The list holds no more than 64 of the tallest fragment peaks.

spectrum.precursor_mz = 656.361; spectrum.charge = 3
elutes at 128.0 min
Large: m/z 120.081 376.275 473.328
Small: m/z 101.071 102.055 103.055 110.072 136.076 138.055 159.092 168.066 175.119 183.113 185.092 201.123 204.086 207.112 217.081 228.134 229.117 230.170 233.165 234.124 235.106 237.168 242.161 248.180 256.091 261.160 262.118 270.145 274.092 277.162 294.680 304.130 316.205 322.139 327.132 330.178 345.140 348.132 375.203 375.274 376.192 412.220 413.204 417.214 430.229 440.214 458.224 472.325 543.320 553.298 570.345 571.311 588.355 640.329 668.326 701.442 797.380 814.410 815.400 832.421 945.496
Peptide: AGTDLLNFLSSFIDPK[+229.1629], 99%
Mods: a TMT 6/10/11-plex tag on K16 | Molecular formula: C88[13C]4H144N19[15N]O27 | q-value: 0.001 | Protein: Apolipoprotein A-II (APOA2, P81644) | Residues: 79-94 | Species: Bos taurus | Order taken from the database: A1-D4, N7-F8, S10-F12
Marked peaks: 473.328 [y2] | 120.081 [imm(F)] | 376.275 [y1] | 237.168 [y2²⁺] | 230.170 [cleaved tag] | 588.355 [y3] | 229.117 [int(DL)] | 233.165 [int(FL-CO)] | 207.112 [int(SF-CO)] | 375.203 [int(LNF)] | 201.123 [int(LS)] | 832.421 [b8] | 228.134 [int(LN)] | 262.118 [int(NF)] | 815.400 [b8-NH3] | 304.130 [int(SSF-H2O)] | 345.140 [b4] | 458.224 [b5] | 701.442 [y4] | 234.124 [int(NF-CO)] | 235.106 [int(SF)] | 327.132 [b4-H2O] | 261.160 [int(FL)] | 430.229 [a5] | 814.410 [b8-H2O] | 668.326 [b7-NH3] | 183.113 [int(LS-H2O)] | 294.680 [y3²⁺] | 440.214 [b5-H2O] | 571.311 [b6] | 570.345 [y3-H2O] | 553.298 [b6-H2O] | 217.081 [int(TD)] | 101.071 [a2] | 945.496 [b9] | 322.139 [int(SSF)]

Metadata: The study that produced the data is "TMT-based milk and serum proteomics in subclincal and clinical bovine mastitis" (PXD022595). The sample material stems from Bos taurus. Recorded for this sample: material: serum. Digested with trypsin. Instrument for these spectra: Q Exactive.